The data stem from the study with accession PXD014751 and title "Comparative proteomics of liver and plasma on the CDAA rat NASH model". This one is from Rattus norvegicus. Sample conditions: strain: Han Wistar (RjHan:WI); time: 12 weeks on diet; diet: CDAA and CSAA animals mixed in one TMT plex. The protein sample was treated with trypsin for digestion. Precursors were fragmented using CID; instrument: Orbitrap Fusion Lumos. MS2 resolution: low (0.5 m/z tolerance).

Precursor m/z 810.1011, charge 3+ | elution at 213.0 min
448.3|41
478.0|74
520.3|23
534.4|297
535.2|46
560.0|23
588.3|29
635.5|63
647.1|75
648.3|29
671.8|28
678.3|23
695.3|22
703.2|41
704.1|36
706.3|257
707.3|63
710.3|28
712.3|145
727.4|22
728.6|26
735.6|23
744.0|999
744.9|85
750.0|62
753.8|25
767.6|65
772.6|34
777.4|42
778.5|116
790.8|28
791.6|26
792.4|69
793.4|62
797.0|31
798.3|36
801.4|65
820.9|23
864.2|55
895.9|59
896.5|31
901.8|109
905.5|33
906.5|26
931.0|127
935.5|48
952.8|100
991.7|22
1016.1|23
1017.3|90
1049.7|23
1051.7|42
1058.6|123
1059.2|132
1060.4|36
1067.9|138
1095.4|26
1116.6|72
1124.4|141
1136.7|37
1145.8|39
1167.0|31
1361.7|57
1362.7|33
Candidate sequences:
1. [+229.1629]-REEPVNIPQLQEQIETLY, tentative, 60%
Fragment annotation:
m/z 1361.7: y11
m/z 534.4: b7++
m/z 767.6: b11++
m/z 952.8: b14++
m/z 1017.3: b15++
m/z 1067.9: b16++
m/z 1124.4: b17++
m/z 1049.7: b7-H2O
m/z 1058.6: b16-H2O++
m/z 1362.7: y11 M+1